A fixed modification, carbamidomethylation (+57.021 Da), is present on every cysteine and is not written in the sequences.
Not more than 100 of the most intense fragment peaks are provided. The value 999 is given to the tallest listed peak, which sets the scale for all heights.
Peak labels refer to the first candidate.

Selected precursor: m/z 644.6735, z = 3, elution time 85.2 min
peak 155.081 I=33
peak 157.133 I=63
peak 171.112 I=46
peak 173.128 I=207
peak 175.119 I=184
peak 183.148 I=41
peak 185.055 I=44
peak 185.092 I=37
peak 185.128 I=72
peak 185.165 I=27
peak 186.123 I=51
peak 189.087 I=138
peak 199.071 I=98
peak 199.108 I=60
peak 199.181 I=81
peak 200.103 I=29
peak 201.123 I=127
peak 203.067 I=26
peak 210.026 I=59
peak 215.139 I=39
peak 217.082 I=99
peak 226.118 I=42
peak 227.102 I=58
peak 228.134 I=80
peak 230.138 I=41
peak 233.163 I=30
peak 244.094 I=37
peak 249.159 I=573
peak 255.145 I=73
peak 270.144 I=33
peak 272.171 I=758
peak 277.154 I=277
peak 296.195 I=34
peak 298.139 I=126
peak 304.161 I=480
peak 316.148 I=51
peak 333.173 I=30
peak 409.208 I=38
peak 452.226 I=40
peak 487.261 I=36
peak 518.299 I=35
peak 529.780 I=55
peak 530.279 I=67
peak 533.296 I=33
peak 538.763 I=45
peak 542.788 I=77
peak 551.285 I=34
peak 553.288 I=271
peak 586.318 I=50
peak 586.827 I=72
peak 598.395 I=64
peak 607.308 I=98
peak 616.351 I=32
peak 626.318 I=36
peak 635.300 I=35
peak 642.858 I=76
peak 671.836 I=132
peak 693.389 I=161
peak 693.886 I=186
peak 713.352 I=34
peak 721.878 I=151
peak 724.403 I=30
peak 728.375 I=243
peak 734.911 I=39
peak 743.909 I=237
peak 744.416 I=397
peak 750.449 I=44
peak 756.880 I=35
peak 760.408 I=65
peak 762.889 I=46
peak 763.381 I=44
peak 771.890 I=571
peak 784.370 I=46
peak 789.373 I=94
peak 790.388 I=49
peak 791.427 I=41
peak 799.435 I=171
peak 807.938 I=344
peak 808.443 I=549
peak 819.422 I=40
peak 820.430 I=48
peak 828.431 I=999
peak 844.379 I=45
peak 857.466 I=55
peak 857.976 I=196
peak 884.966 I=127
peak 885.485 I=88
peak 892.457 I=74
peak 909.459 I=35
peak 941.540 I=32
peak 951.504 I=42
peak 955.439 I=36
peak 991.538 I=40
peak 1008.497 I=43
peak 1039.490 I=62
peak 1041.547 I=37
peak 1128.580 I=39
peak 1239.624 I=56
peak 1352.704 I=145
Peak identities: y1 = 175.119; y2 = 304.161; y7 = 799.435; y9^2+ = 542.788; y10^2+ = 607.308; y11^2+ = 671.836; y12^2+ = 728.375; y13^2+ = 771.890; y14^2+ = 828.431; y15^2+ = 884.966; b2 = 277.154; y13-H2O^2+ = 762.889; y13-NH3^2+ = 763.381; y14-H2O^2+ = 819.422; a2 = 249.159
Sequences that fit:
* YLLSLEEERPALVDER (confidence 0.99)
Elemental formula: C85H138N22O29
Precursor error: -0.7 ppm
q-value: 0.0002
Residues whose order the peaks leave open: E8-R9, P10-D14

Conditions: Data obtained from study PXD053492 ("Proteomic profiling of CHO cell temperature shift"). Species sampled: Cricetulus griseus. Recorded for this sample: strain: CHO-K1 (monoclonal antibody producing); material: cells; medium: SFM-II; treatment: temperature shift to 31 °C. Proteolytic enzyme: trypsin. Setup: Orbitrap Eclipse, HCD.